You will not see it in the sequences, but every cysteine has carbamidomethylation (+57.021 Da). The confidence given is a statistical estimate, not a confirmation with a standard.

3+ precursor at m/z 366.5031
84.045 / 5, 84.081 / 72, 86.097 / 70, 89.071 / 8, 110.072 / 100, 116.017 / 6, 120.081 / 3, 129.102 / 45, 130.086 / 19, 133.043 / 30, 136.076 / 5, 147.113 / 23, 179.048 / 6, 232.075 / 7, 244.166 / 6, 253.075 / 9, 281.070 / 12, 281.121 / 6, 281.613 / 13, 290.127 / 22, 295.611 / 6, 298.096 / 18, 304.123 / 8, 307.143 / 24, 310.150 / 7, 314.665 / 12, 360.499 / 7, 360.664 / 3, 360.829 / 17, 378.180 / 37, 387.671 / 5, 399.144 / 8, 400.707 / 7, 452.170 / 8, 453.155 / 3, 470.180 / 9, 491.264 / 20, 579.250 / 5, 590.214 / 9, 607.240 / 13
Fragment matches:
147.11,y1
307.14,y2
378.18,y3
491.26,y4
314.67,y5++
400.71,y7++
298.10,b2
399.14,b3
470.18,b4
607.24,b5
304.12,b5++
360.66,b6++
129.10,y1-H2O
130.09,y1-NH3
452.17,b4-H2O
133.04,a1
360.50,precursor-H2O+++
360.83,precursor-NH3+++
232.08,int AC
310.15,int HTA
84.08,immonium K-NH3
86.10,immonium L/I
110.07,immonium H
Proposed peptide: CHTAHIACK
Est. probability: 99%
Modified residues: only the fixed ones
Elemental formula: C44H72N16O13S2
Theoretical neutral mass: 1096.4906 Da
Mass error: -2.9 ppm
Intensity explained: 81%
Cleavages seen: 7 of 8
Measured neutral mass: 1096.487 Da

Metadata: Source species: Homo sapiens. Experimental condition: strain: LoVo. Fragmentation: HCD.